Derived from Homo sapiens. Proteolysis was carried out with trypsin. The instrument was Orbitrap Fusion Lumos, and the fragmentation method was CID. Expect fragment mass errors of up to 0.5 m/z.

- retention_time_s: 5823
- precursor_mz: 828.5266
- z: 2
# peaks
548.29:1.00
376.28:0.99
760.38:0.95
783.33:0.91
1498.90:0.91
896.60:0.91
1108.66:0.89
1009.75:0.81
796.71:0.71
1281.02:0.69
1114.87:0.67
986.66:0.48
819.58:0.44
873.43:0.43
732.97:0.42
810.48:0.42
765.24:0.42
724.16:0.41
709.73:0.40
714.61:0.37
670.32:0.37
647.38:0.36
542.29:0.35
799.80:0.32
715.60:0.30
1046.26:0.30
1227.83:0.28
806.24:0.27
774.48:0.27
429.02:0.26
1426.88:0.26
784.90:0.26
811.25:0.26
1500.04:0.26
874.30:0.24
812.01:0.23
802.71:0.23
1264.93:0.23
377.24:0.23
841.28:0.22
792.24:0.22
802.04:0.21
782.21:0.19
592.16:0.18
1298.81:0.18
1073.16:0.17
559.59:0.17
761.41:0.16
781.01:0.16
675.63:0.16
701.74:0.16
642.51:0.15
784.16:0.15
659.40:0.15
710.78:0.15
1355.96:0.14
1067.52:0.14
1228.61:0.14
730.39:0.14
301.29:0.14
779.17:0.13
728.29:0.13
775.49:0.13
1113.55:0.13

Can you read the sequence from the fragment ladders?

Precursor at m/z 828.5266 and 2+, hence neutral mass 1655.039 Da.

y series, read from the C-terminus, starting from water plus a proton (19.018):
y1 376.28: +357.26 = K(+229.16)
y3 548.29: +172.01 = a gap that fits A + T, or D + G (order open)
y4 647.38: +99.09 = V
y5 760.38: +113.00 = L/I
y6 873.43: +113.05 = L/I
y7 986.66: +113.23 = L/I
y8 1114.87: +128.21 = Q
y9 1227.83: +112.96 = L/I
y10 1298.81: +70.98 = A
y11 1355.96: +57.15 = G
Gap from the last y ion to MH+: 300.09 = A with the terminal +229.16

Here is the b series, read from the N-terminus and starting from a proton (1.007):
b1 301.29: +300.28 = A with the terminal +229.16
b ion 542.29: +241.00 = a gap that fits L/I + Q (order open)
b ion 670.32: +128.03 = Q
b ion 783.33: +113.01 = L/I
b ion 896.60: +113.27 = L/I
b ion 1009.75: +113.15 = L/I
b ion 1108.66: +98.91 = V
Going from the last b ion to the whole peptide (MH+ minus water): 529.38 = residues not identified by this step

Partial sequence: [+229.1629]-AGALQLLLV[gap 172.01]K[+229.1629]. L = Leu or Ile.

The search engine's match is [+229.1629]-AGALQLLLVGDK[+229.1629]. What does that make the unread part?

- GD: calculated 172.048, observed 172.01
Peptide mass: 1655.039 Da (calculated).

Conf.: 0.99
Fragment matches:
301.29	b1
376.28	y1
377.24	y1 M+1
542.29	b4
548.29	y3
642.51	a5
647.38	y4
670.32	b5
760.38	y5
761.41	y5 M+1
783.33	b6
784.16	b6 M+1
819.58	precursor-H2O²⁺
873.43	y6
874.30	y6 M+1
896.60	b7
986.66	y7
1009.75	b8
1108.66	b9
1114.87	y8
1227.83	y9
1298.81	y10
1355.96	y11